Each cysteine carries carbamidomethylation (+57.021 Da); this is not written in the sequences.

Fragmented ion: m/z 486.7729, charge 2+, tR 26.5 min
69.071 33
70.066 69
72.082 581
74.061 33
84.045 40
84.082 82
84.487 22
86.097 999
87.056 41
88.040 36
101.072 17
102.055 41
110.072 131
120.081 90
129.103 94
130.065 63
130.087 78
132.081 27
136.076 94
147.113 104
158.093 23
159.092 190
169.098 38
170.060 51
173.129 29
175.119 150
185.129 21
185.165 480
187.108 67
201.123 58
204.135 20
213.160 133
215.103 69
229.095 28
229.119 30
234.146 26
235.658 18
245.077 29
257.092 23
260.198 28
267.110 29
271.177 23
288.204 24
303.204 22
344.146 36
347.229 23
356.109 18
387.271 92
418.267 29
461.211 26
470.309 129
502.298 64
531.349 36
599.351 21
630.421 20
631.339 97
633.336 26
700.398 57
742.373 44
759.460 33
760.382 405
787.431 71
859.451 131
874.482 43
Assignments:
| m/z | ion |
|---|---|
| 72.082 | imm(V) |
| 84.045 | imm(E-H2O) |
| 86.097 | imm(L/I) |
| 88.040 | imm(D) |
| 102.055 | imm(E) |
| 158.093 | y1-NH3 |
| 175.119 | y1 |
| 185.165 | a2 |
| 201.123 | internal VE-CO |
| 213.160 | b2 |
| 229.119 | internal VE |
| 245.077 | internal ED |
| 271.177 | y2-NH3 |
| 288.204 | y2 |
| 387.271 | y3 |
| 502.298 | y4 |
| 631.339 | y5 |
| 742.373 | y6-H2O |
| 760.382 | y6 |
| 859.451 | y7 |
Best hit: IVEEDVIR (prob. 0.80) or IVEEDVLR (prob. 0.20)
I/L variants: identical fragment masses.
Likely interfering peptide: VDEVLATVK [z=2] - y1 147.113, b2 215.103, b3 344.146, y3 347.229, y4 418.267, y5 531.349, y6 630.421, y7 759.460, y8 874.482

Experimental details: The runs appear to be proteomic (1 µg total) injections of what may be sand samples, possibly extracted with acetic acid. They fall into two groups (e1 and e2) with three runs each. Proteins were digested with trypsin. How were the ions fragmented? By HCD.